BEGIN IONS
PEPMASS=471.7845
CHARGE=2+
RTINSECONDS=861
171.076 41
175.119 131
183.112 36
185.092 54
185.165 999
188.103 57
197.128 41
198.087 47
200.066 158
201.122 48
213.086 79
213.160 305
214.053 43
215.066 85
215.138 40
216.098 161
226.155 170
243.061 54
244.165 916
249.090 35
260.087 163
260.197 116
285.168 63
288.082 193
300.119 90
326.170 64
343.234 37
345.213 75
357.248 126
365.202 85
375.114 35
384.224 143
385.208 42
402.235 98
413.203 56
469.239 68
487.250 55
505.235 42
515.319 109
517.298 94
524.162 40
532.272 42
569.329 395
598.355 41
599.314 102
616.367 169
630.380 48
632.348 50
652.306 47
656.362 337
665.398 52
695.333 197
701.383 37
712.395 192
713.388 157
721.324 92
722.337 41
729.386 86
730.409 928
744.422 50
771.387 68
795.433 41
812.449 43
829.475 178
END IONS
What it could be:
  LVNTLGTPK, 99%
PTMs: none
Monoisotopic mass: 941.5546 Da
Bonds covered: 7 of 8
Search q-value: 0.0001
Stretches of unproven order: P8-K9
Labelled peaks: a2 (185.165), int(NT-CO) (188.103), int(TL-H2O) (197.128), int(NT-H2O) (198.087), b2 (213.160), int(TL) (215.138), int(NT) (216.098), y2-H2O (226.155), y2 (244.165), y3 (345.213), y4-H2O (384.224), y4-NH3 (385.208), y4 (402.235), y5 (515.319), b6 (598.355), y6 (616.367), y7-H2O (712.395), y7-NH3 (713.388), y7 (730.409), y8-NH3 (812.449), y8 (829.475)

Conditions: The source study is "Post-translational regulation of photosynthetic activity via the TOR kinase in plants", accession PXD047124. Material from Nicotiana benthamiana was analysed. Sample details: material: leaf; treatment: biotin labelling; extract: streptavidin enrichment of biotinylated proteins. The peptides result from digestion with trypsin. The measurements used Q Exactive as the mass spectrometer and HCD for fragmentation.